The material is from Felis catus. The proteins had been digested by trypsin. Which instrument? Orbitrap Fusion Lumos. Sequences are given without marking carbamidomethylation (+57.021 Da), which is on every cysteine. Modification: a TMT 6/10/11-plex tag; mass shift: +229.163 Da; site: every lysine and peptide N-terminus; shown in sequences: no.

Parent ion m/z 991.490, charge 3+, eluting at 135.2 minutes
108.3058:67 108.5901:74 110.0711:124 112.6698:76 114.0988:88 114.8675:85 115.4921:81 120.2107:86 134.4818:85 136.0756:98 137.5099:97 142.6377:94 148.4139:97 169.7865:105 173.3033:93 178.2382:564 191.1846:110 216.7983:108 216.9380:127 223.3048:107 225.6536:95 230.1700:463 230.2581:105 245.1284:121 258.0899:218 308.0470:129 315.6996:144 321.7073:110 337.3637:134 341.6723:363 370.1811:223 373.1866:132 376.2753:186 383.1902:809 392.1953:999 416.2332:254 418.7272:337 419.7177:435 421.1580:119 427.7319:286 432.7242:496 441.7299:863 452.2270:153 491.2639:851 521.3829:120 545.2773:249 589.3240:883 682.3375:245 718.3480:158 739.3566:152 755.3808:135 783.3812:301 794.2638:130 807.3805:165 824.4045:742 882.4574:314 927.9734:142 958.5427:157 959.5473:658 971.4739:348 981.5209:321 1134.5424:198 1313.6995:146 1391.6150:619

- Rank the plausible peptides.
  ADEHTVVLTVTGEPCYFPFQYNR
Probability: 0.99
Other contenders: none

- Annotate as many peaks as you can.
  {"110.0711": "imm. H", "136.0756": "imm. Y", "230.1700": "cleaved tag", "245.1284": "int FP", "258.0899": "int PC", "341.6723": "b(4)++", "373.1866": "int PFQ", "383.1902": "b(5)-H2O++", "392.1953": "b(5)++", "416.2332": "b(2)", "432.7242": "b(6)-H2O++", "441.7299": "b(6)++", "452.2270": "y(3)", "491.2639": "b(7)++", "545.2773": "b(3)", "589.3240": "b(9)-H2O++", "682.3375": "b(4)", "783.3812": "b(5)", "807.3805": "y(6)-NH3", "824.4045": "y(6)", "882.4574": "b(6)", "971.4739": "y(7)", "981.5209": "b(7)", "1134.5424": "y(8)", "1391.6150": "y(10)"}

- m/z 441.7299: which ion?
  The ion at m/z 441.7299 is b(6)++, corresponding to the first 6 residues (ADEHTV), charge 2+.

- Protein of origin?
  Coagulation factor XII (F12, A0ABI7YBM7), residues 33 to 55.

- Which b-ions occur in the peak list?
  b2, b3, b4, b5, b6 and b7.

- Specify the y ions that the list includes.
  y3, y6, y7, y8 and y10.